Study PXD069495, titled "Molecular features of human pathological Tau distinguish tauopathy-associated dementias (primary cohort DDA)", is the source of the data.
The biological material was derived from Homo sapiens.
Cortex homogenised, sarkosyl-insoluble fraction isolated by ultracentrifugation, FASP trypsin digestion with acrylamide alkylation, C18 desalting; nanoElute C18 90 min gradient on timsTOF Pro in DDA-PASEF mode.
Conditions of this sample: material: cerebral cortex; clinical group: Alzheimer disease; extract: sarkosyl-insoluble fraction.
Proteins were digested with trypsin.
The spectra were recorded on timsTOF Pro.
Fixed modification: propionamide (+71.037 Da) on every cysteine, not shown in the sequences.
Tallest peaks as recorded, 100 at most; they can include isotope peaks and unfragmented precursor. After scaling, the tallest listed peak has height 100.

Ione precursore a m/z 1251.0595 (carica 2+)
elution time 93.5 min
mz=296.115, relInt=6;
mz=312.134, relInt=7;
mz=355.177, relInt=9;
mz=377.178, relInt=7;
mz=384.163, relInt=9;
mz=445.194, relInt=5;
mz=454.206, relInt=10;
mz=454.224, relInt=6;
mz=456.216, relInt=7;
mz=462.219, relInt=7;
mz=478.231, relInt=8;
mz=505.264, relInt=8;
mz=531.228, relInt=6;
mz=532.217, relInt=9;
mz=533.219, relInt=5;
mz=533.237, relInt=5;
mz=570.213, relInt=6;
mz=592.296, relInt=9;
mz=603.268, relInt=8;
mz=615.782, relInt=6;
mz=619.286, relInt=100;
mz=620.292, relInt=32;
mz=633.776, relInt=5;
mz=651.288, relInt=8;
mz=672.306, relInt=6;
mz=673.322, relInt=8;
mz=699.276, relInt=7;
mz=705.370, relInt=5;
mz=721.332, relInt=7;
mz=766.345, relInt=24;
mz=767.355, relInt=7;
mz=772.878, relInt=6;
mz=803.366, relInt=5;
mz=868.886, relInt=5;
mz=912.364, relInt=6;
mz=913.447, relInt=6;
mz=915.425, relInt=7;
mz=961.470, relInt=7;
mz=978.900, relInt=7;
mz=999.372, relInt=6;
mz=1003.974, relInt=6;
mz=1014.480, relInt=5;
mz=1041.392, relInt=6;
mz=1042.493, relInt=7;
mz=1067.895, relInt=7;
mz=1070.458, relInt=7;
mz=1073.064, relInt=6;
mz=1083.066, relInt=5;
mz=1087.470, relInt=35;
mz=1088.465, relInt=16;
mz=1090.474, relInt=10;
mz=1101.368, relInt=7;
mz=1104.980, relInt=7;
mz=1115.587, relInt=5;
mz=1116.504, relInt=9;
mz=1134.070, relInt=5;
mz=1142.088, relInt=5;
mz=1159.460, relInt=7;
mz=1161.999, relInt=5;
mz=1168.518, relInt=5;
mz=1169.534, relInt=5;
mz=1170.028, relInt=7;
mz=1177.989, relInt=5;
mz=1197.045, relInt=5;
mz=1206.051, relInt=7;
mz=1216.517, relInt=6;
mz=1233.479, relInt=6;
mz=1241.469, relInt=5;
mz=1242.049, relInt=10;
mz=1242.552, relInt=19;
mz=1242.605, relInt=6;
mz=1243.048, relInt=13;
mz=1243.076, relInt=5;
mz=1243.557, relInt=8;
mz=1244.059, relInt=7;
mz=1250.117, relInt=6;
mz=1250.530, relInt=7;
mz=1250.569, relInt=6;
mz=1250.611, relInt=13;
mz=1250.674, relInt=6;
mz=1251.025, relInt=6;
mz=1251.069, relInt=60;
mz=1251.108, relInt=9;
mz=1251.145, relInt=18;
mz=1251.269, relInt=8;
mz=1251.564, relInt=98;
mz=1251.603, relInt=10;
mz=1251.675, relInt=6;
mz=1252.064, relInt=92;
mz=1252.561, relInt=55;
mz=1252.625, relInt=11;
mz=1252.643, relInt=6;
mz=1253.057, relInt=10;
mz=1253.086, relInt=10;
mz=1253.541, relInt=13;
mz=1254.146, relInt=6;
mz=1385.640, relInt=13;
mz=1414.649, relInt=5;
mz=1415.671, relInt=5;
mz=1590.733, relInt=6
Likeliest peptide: QTFTGHESDINAICFFPNGNAF
Reliability: 95%
Modified residues: only the fixed ones
Precursor error: -2.9 ppm
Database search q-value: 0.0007
Protein: Guanine nucleotide-binding protein G(I)/G(S)/G(T) subunit beta-1 (GNB1, P62873)
Species: Homo sapiens
Observed mass: 2500.104 Da
Peptide ends: one end was not made by the enzyme
Peak identities: 377.178 is b3 | 445.194 is int ESDI | 454.206 is int PNGNA | 478.231 is b4 | 615.782 is b11(2+) | 619.286 is y6 | 620.292 is y6 iso1 | 651.288 is b12(2+) | 672.306 is b6 | 766.345 is y7 | 767.355 is y7 iso1 | 1070.458 is y9-17 | 1087.470 is y9 | 1088.465 is y9 iso1 | 1116.504 is b10 | 1168.518 is b21(2+) | 1242.049 is prec-18(2+) | 1242.552 is prec-17(2+) | 1243.048 is prec-17(2+) iso1 | 1243.557 is prec-17(2+) iso2 | 1244.059 is prec-17(2+) iso3 | 1251.069 is prec(2+) | 1385.640 is y12 | 1414.649 is b13